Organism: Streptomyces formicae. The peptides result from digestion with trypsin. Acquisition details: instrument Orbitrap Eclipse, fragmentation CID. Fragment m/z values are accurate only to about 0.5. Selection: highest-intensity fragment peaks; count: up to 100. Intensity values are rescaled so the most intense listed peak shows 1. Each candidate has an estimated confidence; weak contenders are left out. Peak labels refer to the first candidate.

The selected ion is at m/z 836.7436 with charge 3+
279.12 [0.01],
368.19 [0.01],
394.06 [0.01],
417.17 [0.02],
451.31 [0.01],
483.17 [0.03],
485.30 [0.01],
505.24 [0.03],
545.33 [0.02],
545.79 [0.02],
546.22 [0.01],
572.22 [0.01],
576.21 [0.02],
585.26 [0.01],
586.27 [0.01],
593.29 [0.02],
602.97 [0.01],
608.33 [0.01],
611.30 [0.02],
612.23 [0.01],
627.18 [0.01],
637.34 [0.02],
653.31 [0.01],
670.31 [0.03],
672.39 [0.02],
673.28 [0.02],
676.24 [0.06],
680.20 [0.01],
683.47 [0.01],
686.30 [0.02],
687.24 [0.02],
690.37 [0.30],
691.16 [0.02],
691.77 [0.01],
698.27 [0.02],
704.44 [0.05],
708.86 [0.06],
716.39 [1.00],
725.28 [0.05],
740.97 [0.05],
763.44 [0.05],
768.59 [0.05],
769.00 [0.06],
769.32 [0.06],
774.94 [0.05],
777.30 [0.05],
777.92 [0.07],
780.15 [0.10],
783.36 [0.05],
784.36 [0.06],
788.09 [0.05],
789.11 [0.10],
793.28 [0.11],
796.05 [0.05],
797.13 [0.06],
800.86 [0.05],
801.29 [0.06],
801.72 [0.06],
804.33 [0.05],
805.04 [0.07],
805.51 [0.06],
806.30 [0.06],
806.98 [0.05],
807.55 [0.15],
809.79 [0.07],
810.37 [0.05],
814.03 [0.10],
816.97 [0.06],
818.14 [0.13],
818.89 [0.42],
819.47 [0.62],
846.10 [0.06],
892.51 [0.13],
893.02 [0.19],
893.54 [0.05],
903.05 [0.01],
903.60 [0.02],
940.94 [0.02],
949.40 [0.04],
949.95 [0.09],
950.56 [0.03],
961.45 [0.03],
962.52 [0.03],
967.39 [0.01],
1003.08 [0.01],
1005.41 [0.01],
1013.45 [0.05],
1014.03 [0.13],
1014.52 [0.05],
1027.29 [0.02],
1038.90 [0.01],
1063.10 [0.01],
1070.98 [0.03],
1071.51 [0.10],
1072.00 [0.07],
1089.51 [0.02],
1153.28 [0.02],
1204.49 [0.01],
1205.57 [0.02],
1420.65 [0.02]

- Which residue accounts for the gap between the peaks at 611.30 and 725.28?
  That is a gap of 113.98, so it matches asparagine (N) (residue mass 114.04).

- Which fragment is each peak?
  483.17 = y4; 505.24 = b2; 576.21 = b3; 593.29 = y5-H2O; 611.30 = y5; 704.44 = b4; 725.28 = y6; 818.89 = b9++; 892.51 = b10++; 949.95 = b11++; 961.45 = b6; 1013.45 = b12++; 1070.98 = b13++

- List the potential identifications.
  [TMTpro]-EAAQEQQDK[TMTpro]FNQDYDA
Confidence: 99%

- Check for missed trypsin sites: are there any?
  Missed after K9; count 1.

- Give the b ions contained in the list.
  b2, b3, b4, b6, b9, b10, b11, b12 and b13.

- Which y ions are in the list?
  y4, y5 and y6.